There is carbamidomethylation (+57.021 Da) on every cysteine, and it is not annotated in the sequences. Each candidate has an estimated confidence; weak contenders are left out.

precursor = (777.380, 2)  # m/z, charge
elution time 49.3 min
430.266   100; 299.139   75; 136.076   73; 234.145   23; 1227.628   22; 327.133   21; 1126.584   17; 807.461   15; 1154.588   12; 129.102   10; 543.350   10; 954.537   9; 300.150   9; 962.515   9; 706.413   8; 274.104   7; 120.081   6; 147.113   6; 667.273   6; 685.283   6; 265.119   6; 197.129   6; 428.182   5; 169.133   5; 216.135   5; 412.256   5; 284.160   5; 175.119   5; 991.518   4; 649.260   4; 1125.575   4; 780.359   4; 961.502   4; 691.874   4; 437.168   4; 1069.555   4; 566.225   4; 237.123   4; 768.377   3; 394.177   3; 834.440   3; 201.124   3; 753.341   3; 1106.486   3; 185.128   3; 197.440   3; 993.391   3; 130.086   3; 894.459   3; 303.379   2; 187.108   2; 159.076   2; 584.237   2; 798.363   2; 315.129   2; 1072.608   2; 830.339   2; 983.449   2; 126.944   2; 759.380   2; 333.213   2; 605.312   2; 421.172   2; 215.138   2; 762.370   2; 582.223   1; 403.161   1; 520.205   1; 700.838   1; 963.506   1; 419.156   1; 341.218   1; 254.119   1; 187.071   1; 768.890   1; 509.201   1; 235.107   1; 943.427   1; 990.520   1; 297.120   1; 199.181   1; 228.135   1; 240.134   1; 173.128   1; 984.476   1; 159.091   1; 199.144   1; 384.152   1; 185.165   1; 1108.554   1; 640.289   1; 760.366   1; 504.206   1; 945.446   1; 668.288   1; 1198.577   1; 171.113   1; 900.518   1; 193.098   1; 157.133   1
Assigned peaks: immonium F = 120.081, y1-H2O = 129.102, y1-NH3 = 130.086, immonium Y = 136.076, y1 = 147.113, internal TG = 159.076, internal PV-CO = 169.133, internal VS = 187.108, internal PV = 197.129, y2-H2O = 216.135, y2 = 234.145, internal YT-CO = 237.123, internal YT = 265.119, internal TGD = 274.104, internal PVS = 284.160, a2 = 299.139, b2 = 327.133, y3 = 333.213, y4-H2O = 412.256, internal TGDF = 421.172, b3 = 428.182, y4 = 430.266, internal YTGD = 437.168, y5 = 543.350, b5-H2O = 582.223, y11-H2O²⁺ = 605.312, y6 = 706.413, parent-H2O²⁺ = 768.377, y7 = 807.461, b7-H2O = 830.339, y8 = 954.537, b8-H2O = 993.391, y9 = 1069.555, b9-H2O = 1106.486, y10 = 1126.584, y11 = 1227.628
Ranking:
  YYTGDFTYIPVSK (99%)
Modified residues: none
Calculated mass: 1552.7450 Da
Share of listed intensity explained: 75%

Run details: Proteins were cut into peptides with trypsin. Ion dissociation was performed by HCD.